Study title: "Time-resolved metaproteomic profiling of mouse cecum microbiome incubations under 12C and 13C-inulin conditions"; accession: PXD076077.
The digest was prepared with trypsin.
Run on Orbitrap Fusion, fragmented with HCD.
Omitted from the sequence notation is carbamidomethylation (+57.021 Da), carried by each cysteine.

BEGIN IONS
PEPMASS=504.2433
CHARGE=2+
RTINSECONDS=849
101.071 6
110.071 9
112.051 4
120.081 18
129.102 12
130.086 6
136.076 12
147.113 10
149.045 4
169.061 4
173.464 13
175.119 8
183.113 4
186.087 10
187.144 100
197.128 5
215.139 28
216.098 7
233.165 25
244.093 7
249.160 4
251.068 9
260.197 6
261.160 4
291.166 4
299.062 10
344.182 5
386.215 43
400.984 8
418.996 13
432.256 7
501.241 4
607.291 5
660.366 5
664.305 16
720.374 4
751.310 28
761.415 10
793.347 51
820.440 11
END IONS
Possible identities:
  TIEYDPNR | fairly high, 95%
Mods: none | Formula: C43H66N12O16 | Intensity explained: 50% | Stretches of unproven order: T1-I2, P6-N7
Peak identities:
y1	175.119
y3	386.215
y4	501.241
y5	664.305
y6	793.347
b2	215.139
b3	344.182
b2-H2O	197.128
a2	187.144
Imm-Y	136.076